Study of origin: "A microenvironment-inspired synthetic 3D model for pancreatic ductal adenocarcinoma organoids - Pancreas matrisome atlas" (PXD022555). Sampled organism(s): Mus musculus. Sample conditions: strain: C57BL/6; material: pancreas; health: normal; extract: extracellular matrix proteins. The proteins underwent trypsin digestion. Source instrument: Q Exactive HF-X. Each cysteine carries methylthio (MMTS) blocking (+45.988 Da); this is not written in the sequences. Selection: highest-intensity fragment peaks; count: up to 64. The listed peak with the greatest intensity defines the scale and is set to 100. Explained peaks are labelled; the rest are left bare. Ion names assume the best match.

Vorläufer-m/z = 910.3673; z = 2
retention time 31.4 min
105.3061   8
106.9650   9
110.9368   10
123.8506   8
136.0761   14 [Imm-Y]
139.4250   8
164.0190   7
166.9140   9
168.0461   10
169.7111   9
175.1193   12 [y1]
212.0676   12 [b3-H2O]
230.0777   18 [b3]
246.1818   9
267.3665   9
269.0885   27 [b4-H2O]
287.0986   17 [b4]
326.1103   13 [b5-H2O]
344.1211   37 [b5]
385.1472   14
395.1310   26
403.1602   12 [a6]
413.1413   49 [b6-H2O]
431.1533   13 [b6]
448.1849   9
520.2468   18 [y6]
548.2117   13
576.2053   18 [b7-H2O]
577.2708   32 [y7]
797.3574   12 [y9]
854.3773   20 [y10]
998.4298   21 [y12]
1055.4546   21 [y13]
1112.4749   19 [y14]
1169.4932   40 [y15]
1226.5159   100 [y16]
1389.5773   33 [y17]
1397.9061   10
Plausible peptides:
1) (+27.99)-GGSGGSYGGGGSGGGYGGGSGSR 0.90
Modifications: formylation on the N-terminus
Precursor mass error: +2.6 ppm
Matched intensity: 77%
Bond coverage: 14 of 22
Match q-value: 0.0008
From protein: Keratin, type I cytoskeletal 9 (KRT9, P35527)
Species: Homo sapiens
Precursor neutral mass: 1818.720 Da